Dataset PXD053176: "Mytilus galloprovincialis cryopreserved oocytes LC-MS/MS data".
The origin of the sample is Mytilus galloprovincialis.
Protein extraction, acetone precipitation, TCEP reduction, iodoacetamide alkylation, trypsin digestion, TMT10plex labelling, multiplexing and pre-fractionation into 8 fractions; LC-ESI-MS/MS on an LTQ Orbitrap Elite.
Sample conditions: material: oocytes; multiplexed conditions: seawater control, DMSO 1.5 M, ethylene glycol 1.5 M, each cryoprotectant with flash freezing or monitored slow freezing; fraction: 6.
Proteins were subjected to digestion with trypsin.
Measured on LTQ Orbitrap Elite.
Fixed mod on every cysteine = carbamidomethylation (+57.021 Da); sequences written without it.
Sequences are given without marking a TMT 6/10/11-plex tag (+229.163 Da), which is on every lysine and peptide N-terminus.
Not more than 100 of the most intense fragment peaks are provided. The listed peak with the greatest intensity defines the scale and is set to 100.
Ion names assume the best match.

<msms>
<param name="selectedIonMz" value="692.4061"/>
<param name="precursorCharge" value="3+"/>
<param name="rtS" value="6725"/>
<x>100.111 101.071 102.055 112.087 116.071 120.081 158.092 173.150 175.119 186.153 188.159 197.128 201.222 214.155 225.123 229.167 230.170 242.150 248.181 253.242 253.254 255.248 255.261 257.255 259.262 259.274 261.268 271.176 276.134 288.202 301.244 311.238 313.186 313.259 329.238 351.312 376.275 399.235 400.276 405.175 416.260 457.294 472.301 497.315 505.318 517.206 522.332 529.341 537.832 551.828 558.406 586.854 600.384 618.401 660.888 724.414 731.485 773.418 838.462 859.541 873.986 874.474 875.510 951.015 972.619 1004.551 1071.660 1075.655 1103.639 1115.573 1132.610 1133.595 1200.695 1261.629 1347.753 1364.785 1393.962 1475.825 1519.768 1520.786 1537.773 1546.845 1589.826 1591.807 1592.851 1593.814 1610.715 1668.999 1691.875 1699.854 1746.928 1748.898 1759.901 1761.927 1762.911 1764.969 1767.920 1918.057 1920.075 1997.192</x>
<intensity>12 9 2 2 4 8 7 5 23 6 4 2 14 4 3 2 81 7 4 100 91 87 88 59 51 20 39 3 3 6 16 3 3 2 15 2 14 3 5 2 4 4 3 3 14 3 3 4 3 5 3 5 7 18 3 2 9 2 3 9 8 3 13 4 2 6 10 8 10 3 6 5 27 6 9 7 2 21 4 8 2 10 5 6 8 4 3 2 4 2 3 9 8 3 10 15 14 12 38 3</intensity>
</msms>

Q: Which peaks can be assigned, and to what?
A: 230.170 (cleaved tag), 1200.695 (b7), 175.119 (y1), 1475.825 (b9), 301.244 (a1), 329.238 (b1), 875.510 (y7), 1071.660 (b6), 1546.845 (b10), 101.071 (Imm-Q), 1347.753 (b8), 120.081 (Imm-F), 873.986 (y13++), 600.384 (y5), 158.092 (y1-NH3), 288.202 (y2), 1132.610 (y9), 1261.629 (y10), 1004.551 (y8), 400.276 (b2), 457.294 (b3), 529.341 (y4), 416.260 (y3), 472.301 (b5++), 271.176 (y2-NH3), 1115.573 (y9-NH3), 399.235 (y3-NH3), 838.462 (y12++), 102.055 (Imm-E), 112.087 (Imm-R-NH3)

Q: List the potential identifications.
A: VAGKEQEFQALQLR
P(correct): 0.99

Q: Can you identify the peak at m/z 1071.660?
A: m/z 1071.660 is due to b6, that is, the first 6 residues (VAGKEQ), charge 1+.